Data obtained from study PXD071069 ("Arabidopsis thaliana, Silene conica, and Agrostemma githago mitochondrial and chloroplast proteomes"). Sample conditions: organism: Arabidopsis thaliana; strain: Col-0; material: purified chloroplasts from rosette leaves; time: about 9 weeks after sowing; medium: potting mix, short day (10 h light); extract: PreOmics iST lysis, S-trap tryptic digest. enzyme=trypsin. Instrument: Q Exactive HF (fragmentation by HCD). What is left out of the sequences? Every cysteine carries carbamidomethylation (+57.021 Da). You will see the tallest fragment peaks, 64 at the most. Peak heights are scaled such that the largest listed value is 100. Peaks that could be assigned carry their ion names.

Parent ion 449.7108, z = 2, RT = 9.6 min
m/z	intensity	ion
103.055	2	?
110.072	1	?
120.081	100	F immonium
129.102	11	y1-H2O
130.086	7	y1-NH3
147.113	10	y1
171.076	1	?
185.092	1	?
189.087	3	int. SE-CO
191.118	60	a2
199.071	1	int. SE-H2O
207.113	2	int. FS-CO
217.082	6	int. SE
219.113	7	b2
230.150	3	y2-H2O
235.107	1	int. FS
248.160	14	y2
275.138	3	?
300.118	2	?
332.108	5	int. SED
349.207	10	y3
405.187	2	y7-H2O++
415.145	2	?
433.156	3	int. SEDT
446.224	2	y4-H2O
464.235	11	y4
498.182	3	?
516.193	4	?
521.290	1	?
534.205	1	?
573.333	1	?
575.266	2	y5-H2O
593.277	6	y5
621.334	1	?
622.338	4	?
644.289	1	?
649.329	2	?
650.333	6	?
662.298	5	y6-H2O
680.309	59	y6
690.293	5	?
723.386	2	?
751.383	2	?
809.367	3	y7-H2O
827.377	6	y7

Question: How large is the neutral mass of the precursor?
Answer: 897.407 Da. Working: subtract the proton mass 1.00728 from the m/z, then multiply by 2.

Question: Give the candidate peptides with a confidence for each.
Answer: AFSEDTTK (0.99)

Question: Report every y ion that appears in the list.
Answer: y1, y2, y3, y4, y5, y6 and y7.